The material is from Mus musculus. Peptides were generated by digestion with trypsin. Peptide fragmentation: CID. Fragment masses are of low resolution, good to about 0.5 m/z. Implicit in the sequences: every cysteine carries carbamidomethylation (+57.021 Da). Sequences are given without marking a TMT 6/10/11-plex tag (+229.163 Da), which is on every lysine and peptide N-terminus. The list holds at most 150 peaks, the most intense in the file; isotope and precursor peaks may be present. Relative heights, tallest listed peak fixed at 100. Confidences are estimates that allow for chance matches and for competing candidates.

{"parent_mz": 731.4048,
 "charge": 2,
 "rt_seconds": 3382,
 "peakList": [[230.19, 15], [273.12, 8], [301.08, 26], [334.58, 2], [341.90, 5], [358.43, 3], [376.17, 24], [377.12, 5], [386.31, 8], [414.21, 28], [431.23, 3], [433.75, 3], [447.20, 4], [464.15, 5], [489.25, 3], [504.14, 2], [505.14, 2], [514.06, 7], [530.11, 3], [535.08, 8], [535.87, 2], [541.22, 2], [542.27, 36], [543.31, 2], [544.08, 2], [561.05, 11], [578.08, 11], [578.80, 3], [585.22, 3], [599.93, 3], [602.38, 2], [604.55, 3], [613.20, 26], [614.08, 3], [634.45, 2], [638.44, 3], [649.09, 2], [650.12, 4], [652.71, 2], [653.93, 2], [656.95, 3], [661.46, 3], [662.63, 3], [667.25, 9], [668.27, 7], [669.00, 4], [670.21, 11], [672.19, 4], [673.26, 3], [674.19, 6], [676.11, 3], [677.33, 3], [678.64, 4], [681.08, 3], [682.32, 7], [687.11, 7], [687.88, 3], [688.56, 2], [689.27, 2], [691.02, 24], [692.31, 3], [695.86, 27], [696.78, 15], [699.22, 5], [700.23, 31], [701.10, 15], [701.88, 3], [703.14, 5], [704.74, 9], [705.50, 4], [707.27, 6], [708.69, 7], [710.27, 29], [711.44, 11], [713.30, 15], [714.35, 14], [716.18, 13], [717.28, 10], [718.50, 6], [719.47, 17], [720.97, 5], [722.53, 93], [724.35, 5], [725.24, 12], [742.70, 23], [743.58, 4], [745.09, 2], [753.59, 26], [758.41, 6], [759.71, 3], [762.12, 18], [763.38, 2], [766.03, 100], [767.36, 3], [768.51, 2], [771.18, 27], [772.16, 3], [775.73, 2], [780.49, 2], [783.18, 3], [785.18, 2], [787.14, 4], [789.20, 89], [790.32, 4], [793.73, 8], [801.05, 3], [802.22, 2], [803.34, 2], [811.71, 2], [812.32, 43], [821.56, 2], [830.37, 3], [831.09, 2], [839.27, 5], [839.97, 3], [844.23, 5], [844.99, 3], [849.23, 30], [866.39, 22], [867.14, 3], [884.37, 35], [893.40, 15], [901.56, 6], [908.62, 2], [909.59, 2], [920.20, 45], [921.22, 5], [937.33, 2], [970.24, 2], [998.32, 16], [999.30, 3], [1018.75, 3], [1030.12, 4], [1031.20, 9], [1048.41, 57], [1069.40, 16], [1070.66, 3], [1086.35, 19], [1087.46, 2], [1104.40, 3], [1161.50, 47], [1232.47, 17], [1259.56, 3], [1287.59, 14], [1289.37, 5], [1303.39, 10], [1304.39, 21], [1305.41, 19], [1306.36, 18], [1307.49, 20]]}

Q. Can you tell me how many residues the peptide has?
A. 11 residues in total.

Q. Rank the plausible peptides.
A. ALQASALNAW(diox)R
Estimated confidence: fairly confident
Alternatives: none close

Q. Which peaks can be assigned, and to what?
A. 273.12: a1; 301.08: b1; 414.21: b2; 464.15: y3; 542.27: b3; 543.31: b3 iso1; 561.05: y4-NH3; 578.08: y4; 585.22: a4; 613.20: b4; 614.08: b4 iso1; 674.19: y5-NH3; 682.32: b5-H2O; 691.02: y5; 700.23: b5; 701.10: b5 iso1; 722.53: p-H2O^2+; 762.12: y6; 771.18: b6; 772.16: b6 iso1; 849.23: y7; 866.39: b7-H2O; 884.37: b7; 920.20: y8; 921.22: y8 iso1; 998.32: b8; 999.30: b8 iso1; 1048.41: y9; 1069.40: b9; 1161.50: y10; 1287.59: b10

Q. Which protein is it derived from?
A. Fructose-bisphosphate aldolase C (Aldoc, P05063), residues 305 to 315.

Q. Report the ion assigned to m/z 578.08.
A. What appears at m/z 578.08 is y4, namely the last 4 residues (NAWR), charge 1+.

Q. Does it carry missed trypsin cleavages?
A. No.